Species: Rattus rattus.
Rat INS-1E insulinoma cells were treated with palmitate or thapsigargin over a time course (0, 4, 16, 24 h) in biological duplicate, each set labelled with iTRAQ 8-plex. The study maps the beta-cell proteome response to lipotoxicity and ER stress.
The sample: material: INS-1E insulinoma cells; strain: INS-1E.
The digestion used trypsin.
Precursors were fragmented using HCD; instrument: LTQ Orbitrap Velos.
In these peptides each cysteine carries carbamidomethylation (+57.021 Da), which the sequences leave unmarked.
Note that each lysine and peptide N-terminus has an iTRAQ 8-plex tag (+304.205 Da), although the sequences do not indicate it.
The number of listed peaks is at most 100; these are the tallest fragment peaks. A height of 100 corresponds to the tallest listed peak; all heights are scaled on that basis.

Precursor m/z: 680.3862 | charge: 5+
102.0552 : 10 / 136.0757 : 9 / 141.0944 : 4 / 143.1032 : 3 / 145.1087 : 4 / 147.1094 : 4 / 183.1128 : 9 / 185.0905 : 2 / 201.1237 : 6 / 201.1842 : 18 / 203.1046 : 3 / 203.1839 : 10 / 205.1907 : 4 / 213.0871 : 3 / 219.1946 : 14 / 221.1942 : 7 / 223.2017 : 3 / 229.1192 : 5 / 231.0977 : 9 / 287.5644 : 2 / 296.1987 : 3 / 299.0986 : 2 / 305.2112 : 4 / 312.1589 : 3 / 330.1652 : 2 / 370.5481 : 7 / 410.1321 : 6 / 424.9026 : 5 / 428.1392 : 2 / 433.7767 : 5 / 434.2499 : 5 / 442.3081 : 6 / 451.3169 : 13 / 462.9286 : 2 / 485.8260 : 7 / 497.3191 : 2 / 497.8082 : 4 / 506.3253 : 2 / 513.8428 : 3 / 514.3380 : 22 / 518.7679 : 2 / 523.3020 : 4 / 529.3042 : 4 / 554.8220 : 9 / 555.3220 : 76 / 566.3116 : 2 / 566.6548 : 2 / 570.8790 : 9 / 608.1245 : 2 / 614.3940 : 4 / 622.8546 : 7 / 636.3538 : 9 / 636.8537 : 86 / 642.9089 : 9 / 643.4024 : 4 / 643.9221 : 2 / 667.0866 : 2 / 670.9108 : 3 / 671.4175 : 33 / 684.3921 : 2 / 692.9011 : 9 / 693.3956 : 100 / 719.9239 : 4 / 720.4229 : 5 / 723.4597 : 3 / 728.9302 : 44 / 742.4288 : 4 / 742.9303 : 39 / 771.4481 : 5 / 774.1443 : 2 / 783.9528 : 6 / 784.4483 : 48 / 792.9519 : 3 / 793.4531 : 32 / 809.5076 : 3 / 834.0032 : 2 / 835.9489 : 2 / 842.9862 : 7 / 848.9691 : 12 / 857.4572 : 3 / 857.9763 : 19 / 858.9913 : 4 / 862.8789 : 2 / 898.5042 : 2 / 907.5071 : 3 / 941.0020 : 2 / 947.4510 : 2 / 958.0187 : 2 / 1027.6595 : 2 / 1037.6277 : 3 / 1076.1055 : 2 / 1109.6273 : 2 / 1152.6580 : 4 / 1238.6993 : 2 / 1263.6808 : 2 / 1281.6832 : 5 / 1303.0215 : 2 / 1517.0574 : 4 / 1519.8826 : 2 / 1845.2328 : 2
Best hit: EKGADYLVTEVENGGSLGSKK
ID confidence: 0.99
Modifications: only the fixed ones; Elemental formula: C121[13C]28H249N37[15N]4O47; Theoretical neutral mass: 3396.9175 Da; Matched intensity: 69%; Backbone bonds with an ion: 18 of 20; Neutral mass: 3396.895 Da
What each peak is: {"imm E": 102.0552, "imm Y": 136.0757, "int. VT-H2O": 183.1128, "int. VT": 201.1237, "int. TE-CO": 203.1046, "int. TE-H2O": 213.0871, "int. EV": 229.1192, "int. TE": 231.0977, "cleaved tag": 305.2112, "int. VTE-H2O": 312.1589, "int. VTE": 330.1652, "b2²⁺": 433.7767, "b1": 434.2499, "y2²⁺": 442.3081, "y1": 451.3169, "y3²⁺": 485.8260, "b4²⁺": 497.8082, "y4²⁺": 514.3380, "b5²⁺": 555.3220, "y5²⁺": 570.8790, "y6²⁺": 614.3940, "b6²⁺": 636.8537, "y7²⁺": 642.9089, "y7²⁺ M+1": 643.4024, "y8²⁺": 671.4175, "b7-H2O²⁺": 684.3921, "b7²⁺": 693.3956, "y9-NH3²⁺": 719.9239, "y9-NH3²⁺ M+1": 720.4229, "b8²⁺": 742.9303, "y10-H2O²⁺": 783.9528, "b9-H2O²⁺": 784.4483, "y10²⁺": 792.9519, "b9²⁺": 793.4531, "b10-H2O²⁺": 848.9691, "b10²⁺": 857.9763, "b11-H2O²⁺": 898.5042, "b11²⁺": 907.5071, "y4": 1027.6595, "b5": 1109.6273}